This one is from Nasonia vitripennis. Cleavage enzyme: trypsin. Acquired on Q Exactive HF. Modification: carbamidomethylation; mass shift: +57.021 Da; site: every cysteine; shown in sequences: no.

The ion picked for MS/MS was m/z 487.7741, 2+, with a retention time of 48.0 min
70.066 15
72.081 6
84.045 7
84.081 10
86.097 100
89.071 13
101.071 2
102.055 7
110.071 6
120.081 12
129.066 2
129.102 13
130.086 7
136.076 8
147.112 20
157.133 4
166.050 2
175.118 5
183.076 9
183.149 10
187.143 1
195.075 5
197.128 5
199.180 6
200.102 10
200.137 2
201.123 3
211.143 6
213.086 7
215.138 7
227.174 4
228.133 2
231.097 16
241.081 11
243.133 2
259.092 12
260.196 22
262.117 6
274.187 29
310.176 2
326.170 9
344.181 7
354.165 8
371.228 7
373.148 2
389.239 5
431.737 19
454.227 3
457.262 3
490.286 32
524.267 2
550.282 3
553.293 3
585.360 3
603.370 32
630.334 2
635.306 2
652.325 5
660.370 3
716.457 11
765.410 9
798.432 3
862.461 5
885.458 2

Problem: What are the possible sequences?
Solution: EEILTEIK
Match confidence: confident

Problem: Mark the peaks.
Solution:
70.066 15 ?
72.081 6 ?
84.045 7 immonium E-H2O
84.081 10 immonium K-NH3
86.097 100 immonium L/I
89.071 13 ?
101.071 2 ?
102.055 7 a1
110.071 6 ?
120.081 12 ?
129.066 2 ?
129.102 13 y1-H2O
130.086 7 y1-NH3
136.076 8 ?
147.112 20 y1
157.133 4 ?
166.050 2 ?
175.118 5 ?
183.076 9 ?
183.149 10 ?
187.143 1 int(LT-CO)
195.075 5 ?
197.128 5 int(LT-H2O)
199.180 6 int(IL-CO)
200.102 10 ?
200.137 2 ?
201.123 3 ?
211.143 6 ?
213.086 7 ?
215.138 7 int(LT)
227.174 4 int(IL)
228.133 2 ?
231.097 16 a2
241.081 11 b2-H2O
243.133 2 int(EI)
259.092 12 b2
260.196 22 y2
262.117 6 ?
274.187 29 ?
310.176 2 ?
326.170 9 ?
344.181 7 a3
354.165 8 b3-H2O
371.228 7 y3-H2O
373.148 2 ?
389.239 5 y3
431.737 19 ?
454.227 3 ?
457.262 3 int(EILT)
490.286 32 y4
524.267 2 ?
550.282 3 ?
553.293 3 ?
585.360 3 y5-H2O
603.370 32 y5
630.334 2 ?
635.306 2 ?
652.325 5 ?
660.370 3 ?
716.457 11 y6
765.410 9 ?
798.432 3 ?
862.461 5 ?
885.458 2 ?

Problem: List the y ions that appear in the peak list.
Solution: y1, y2, y3, y4, y5 and y6.

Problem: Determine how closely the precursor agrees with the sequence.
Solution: The calculated m/z equals 487.7739; accordingly, the error equals +0.5 ppm.

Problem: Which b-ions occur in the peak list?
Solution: b2.